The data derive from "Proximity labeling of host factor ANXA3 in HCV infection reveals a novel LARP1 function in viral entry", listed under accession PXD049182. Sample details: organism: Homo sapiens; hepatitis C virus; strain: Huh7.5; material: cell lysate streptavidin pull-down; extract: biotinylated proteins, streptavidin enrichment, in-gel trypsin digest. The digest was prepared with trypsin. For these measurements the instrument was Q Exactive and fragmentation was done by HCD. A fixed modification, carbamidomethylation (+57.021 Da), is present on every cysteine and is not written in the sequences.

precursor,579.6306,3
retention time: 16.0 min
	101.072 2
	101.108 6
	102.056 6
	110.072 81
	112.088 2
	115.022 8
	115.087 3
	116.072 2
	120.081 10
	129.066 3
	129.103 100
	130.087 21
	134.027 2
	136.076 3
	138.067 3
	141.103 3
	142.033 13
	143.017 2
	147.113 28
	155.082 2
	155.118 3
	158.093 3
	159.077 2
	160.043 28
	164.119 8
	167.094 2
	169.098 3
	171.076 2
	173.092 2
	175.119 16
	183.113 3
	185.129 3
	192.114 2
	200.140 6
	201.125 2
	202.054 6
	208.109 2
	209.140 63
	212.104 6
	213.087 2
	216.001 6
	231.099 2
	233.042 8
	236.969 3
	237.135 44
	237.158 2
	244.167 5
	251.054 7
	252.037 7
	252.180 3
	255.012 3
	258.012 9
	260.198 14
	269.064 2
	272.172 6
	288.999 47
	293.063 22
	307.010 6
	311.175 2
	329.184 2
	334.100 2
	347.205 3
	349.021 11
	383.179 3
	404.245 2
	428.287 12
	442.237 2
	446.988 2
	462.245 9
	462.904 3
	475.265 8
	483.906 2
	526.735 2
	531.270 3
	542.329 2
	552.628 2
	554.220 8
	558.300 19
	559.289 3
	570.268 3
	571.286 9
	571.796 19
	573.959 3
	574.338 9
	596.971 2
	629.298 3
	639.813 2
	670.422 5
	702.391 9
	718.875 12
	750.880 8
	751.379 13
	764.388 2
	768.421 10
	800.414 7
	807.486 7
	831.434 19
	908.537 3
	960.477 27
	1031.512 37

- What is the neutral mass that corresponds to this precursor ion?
  1735.870 Da, the result of (m/z minus 1.00728) times 3.

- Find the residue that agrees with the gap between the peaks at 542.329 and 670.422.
  The observed gap, 128.093, agrees with the residue mass of lysine (K), 128.095.

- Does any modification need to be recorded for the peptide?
  Yes - oxidation on M6.

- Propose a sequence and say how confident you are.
  HVSDDM(ox)KTHKNPALK
Confidence in the match: secure

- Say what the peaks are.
  129.10 [y1-H2O]; 110.07 [H immonium]; 209.14 [a2]; 237.14 [b2]; 147.11 [y1]; 130.09 [y1-NH3]; 558.30 [precursor-CH4SO^3]; 260.20 [y2]; 751.38 [y13^2 iso1]; 718.88 [y13-CH4SO^2]; 428.29 [y4]; 750.88 [y13^2]; 554.22 [b5]; 807.49 [y7]; 800.41 [y14^2]; 101.11 [K immonium]; 670.42 [y6]; 908.54 [y8]; 573.96 [precursor-NH3^3]; 542.33 [y5]; 404.25 [y7^2]

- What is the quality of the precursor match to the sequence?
  The calculated m/z is 579.6298, so the error is +1.4 ppm.

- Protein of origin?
  Adenylyl cyclase-associated protein 1 (CAP1, Q01518, Homo sapiens), residues 273 to 287.

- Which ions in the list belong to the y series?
  y1, y2, y4, y5, y6, y7, y8, y13 and y14.